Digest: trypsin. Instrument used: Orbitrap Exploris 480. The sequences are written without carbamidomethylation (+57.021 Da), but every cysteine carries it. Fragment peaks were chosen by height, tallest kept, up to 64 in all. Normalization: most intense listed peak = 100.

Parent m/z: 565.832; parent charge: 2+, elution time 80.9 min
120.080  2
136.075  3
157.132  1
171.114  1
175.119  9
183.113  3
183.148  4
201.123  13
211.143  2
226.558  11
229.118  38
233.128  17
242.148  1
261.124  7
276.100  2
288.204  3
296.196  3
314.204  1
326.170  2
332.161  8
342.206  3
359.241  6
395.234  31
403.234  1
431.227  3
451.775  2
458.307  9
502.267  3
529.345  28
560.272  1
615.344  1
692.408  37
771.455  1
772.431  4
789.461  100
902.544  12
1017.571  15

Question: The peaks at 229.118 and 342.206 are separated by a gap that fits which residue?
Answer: Observed 113.088, residue mass 113.084, matched to leucine or isoleucine (L/I).

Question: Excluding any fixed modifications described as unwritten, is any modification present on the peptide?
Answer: None.

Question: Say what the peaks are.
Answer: 175.119 y1; 288.204 y2; 359.241 y3; 458.307 y4; 529.345 y5; 692.408 y6; 789.461 y7; 395.234 y7^2; 902.544 y8; 451.775 y8^2; 1017.571 y9; 229.118 b2; 342.206 b3; 201.123 a2; 314.204 a3; 171.114 AV internal; 183.148 LP-CO internal; 211.143 LP internal; 233.128 PY-CO internal; 242.148 AVA internal; 261.124 PY internal; 326.170 DLP internal; 332.161 PYA internal; 431.227 PYAV internal; 502.267 PYAVA internal; 136.075 immonium Y

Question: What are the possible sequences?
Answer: IDLPYAVALR
ID confidence: 0.99

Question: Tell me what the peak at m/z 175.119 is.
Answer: The ion at m/z 175.119 is y1, corresponding to the last residue (R), charge 1+.